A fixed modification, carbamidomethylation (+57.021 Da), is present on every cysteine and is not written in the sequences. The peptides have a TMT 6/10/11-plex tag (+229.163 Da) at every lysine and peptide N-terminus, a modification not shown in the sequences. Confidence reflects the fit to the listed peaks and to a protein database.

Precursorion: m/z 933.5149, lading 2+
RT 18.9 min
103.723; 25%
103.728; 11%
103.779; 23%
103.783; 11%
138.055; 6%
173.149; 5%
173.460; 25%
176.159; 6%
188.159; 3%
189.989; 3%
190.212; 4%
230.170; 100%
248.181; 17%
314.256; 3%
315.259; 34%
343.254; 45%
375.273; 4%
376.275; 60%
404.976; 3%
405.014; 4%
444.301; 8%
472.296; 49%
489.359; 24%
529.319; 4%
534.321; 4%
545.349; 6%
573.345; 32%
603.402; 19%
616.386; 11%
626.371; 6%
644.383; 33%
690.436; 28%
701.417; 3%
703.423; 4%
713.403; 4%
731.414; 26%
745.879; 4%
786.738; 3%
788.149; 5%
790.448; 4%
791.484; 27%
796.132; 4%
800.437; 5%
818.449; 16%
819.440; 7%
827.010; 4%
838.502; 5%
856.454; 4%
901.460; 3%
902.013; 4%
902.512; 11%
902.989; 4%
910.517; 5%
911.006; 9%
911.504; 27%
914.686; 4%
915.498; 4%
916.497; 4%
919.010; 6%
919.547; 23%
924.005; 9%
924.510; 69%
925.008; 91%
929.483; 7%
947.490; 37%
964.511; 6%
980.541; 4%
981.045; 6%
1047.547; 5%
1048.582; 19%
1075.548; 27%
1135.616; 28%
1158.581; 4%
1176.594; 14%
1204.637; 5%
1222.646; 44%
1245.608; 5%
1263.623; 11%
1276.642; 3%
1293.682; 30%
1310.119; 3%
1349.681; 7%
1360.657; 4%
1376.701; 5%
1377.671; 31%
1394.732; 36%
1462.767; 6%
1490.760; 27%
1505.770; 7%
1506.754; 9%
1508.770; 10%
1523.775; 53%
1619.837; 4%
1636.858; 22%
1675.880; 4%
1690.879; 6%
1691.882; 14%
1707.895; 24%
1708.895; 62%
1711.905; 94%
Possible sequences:
- IETASSEQTSNLK - 0.99
Modified residues: only the fixed ones; Molecular formula: C73[13C]8H138N18[15N]2O29; Calculated monoisotopic mass: 1865.0148 Da; Mass error: +0.3 ppm; Explained intensity: 68%; Bonds covered: 12 of 12; Protein match: Protein FAM81B (FAM81B, Q96LP2); Precursor neutral mass: 1865.015 Da; Order not shown by the fragments: none
Fragment matches:
376.275,y1
489.359,y2
603.402,y3
690.436,y4
791.484,y5
919.547,y6
1048.582,y7
1135.616,y8
1222.646,y9
1293.682,y10
1394.732,y11
1523.775,y12
343.254,b1
472.296,b2
573.345,b3
644.383,b4
731.414,b5
818.449,b6
947.490,b7
1075.548,b8
1176.594,b9
1263.623,b10
1377.671,b11
1490.760,b12
902.512,y6-NH3
1204.637,y9-H2O
1505.770,y12-H2O
1506.754,y12-NH3
626.371,b4-H2O
713.403,b5-H2O
800.437,b6-H2O
929.483,b7-H2O
1158.581,b9-H2O
1245.608,b10-H2O
315.259,a1
444.301,a2
545.349,a3
616.386,a4
703.423,a5
790.448,a6
1047.547,a8
1349.681,a11
1462.767,a12
924.510,parent-H2O^2
925.008,parent-NH3^2
230.170,whole tag

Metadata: The sample originates from Homo sapiens. Sample conditions: material: sperm from semen; clinical group: normal. The protease used was trypsin. The spectra come from Orbitrap Fusion, and fragmentation was by HCD.